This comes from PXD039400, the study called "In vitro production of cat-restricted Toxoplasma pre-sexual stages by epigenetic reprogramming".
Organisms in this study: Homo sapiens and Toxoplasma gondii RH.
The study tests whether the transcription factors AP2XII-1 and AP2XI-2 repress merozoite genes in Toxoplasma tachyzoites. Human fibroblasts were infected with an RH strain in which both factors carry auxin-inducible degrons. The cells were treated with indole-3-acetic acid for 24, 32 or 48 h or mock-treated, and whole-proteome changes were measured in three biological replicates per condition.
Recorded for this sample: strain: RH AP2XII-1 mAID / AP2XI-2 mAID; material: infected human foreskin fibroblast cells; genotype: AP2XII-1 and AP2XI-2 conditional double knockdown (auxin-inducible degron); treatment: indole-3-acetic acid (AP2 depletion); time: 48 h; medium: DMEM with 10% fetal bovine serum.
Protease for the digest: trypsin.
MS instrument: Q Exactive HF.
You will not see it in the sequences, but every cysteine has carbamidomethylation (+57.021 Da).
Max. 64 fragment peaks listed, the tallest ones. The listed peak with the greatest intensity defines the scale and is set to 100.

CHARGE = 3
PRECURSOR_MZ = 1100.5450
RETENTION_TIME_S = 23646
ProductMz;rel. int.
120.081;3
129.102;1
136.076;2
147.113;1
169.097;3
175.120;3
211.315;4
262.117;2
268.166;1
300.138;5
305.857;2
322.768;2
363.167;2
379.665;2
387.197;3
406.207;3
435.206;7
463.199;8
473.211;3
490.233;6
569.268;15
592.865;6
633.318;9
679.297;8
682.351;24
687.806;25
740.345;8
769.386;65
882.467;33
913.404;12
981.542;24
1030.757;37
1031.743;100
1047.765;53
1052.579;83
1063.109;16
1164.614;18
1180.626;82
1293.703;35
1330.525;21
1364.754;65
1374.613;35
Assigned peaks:
- y1 +R, 175.120
- y4 +SSG, 406.207
- y5 +Y, 569.268
- y6 +L, 682.351
- y7 +S, 769.386
- y8 +L, 882.467
- y9 +V, 981.542
- y10 +A, 1052.579
- y11 +Q, 1180.626
- y12 +I, 1293.703
- y13 +A, 1364.754
- b4, 490.233
- b11, 1374.613
- b4-NH3, 473.211
- int PA, 169.097
- int FN, 262.117
- int VPA, 268.166
- int PAM, 300.138
- int TFN, 363.167
- int PAMY, 463.199
- imm(F), 120.081
- imm(Y), 136.076
Proposed peptides:
1. M[Oxidation]TQIM[Oxidation]FETFNVPAMYVAIQAVLSLYSSGR | 0.90
Chemical formula: C148H231N35O44S3 | Calculated mass: 3298.6076 Da | Precursor error: +1.7 ppm | Bond coverage: 13 of 28 | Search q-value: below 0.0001 | Taxon: Toxoplasma gondii | Observed mass: 3298.613 Da | Order not shown by the fragments: M1-I4, M5-V11, P12-V16, S26-G28